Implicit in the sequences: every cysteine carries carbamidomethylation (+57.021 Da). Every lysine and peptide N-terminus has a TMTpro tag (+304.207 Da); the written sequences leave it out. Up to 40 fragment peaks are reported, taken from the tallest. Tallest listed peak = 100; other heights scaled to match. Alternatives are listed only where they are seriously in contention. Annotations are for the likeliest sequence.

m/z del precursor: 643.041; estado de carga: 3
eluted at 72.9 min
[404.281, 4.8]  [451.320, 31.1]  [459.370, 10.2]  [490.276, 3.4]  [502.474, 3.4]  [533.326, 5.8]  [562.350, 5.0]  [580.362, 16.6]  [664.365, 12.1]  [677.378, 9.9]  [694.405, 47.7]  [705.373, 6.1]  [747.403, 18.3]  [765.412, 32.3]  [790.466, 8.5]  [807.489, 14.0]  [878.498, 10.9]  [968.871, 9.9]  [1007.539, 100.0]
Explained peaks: 451.320: y1; 580.362: y2; 694.405: y3; 807.489: y4; 404.281: b1; 533.326: b2; 664.365: b3; 765.412: b4; 878.498: b5; 1007.539: b6; 562.350: y2-H2O; 677.378: y3-NH3; 790.466: y4-NH3; 747.403: b4-H2O
Peptide call: VEMTLEILNEK, 99%
Modified residues: only the fixed ones | Calculated monoisotopic mass: 1926.0993 Da | Bonds covered: 10 of 10 | From protein: Myoferlin (MYOF, Q9NZM1) | Protein's organism: Homo sapiens | Observed mass: 1926.101 Da

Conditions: The sample was sourced from Homo sapiens. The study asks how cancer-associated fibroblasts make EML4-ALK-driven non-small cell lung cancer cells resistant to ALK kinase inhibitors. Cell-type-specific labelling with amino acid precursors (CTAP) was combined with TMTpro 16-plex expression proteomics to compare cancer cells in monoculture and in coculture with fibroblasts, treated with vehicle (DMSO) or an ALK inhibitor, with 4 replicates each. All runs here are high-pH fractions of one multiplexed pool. Conditions of this sample: run type: fraction series; extract: whole proteome (no phospho-enrichment); tmt channels: vehicle (DMSO) or ALK inhibitor (AL1), monoculture or coculture with fibroblasts, 4 replicates each; fraction: 16. Protease for the digest: trypsin. Instrument used: Q Exactive.